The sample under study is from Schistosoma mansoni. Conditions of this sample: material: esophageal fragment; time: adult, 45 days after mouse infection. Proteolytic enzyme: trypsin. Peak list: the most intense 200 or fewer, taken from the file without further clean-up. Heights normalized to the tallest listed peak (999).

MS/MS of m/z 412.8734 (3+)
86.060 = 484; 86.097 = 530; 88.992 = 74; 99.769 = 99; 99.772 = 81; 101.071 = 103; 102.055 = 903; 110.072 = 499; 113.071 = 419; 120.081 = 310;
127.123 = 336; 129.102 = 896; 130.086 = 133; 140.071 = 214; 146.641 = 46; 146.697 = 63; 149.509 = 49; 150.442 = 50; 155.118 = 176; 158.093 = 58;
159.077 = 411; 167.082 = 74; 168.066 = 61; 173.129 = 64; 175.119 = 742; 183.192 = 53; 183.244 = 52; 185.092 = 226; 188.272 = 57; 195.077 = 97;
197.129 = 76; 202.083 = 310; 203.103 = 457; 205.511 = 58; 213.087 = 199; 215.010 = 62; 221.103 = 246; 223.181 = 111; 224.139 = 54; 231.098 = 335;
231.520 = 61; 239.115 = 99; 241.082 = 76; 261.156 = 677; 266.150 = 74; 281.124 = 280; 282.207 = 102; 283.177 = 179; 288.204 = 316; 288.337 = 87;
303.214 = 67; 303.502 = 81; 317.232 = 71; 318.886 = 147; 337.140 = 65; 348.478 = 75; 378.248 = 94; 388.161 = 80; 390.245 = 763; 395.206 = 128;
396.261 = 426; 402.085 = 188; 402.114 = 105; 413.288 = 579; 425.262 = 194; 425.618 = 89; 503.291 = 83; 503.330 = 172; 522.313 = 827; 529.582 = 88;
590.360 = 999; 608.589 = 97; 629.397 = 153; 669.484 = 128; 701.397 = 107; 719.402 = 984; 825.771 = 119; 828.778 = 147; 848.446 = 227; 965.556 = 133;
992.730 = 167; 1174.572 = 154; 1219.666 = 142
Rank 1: GTETEESLSKR
Estimated confidence: almost certain
Modifications: none | Precursor mass error: -0.8 ppm | Explained intensity: 31% | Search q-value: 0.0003 | Observed mass: 1235.598 Da
What each peak is: 590.360 -> y(5), 719.402 -> y(6), 102.055 -> immonium E, 390.245 -> y(3), 175.119 -> y(1), 86.097 -> immonium L/I, 159.077 -> b(2), 848.446 -> y(7), 503.330 -> y(4), 701.397 -> y(6)-H2O, 303.214 -> y(2), 158.093 -> y(1)-NH3